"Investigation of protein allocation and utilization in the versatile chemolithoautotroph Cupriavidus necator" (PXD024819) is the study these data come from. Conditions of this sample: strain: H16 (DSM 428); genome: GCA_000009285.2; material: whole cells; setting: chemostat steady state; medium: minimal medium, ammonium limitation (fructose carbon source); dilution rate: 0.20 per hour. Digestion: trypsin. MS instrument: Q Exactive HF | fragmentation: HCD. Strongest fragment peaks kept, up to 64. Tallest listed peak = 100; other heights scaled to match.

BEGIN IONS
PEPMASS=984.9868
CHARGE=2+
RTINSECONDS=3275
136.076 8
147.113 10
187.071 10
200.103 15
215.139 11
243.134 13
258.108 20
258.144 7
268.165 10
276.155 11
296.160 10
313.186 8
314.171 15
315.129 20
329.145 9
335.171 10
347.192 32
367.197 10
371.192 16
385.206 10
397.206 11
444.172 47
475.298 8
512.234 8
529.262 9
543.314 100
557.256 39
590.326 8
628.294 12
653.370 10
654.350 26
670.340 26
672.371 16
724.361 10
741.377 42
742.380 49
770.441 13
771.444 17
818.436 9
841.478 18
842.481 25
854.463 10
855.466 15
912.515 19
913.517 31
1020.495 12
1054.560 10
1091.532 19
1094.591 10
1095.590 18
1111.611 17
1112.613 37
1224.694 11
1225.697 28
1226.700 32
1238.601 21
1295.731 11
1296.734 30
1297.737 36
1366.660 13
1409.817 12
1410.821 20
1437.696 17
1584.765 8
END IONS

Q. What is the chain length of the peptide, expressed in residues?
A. Its length is 18 residues.

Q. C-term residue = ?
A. Lysine, written K.

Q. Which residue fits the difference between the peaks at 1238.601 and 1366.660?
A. Measured gap 128.059 versus residue mass 128.059: a match to glutamine (Q).

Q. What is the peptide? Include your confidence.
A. ELAAFAQFASDLDDATRK
Confidence: firm, 99%

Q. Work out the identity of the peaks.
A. 147.113 y1; 215.139 a2; 243.134 b2; 296.160 b3-H2O; 314.171 b3; 367.197 b4-H2O; 385.206 b4; 475.298 y4; 590.326 y5; 818.436 y7; 1020.495 y9; 1091.532 y10; 1238.601 y11; 1366.660 y12; 1437.696 y13; 1584.765 y14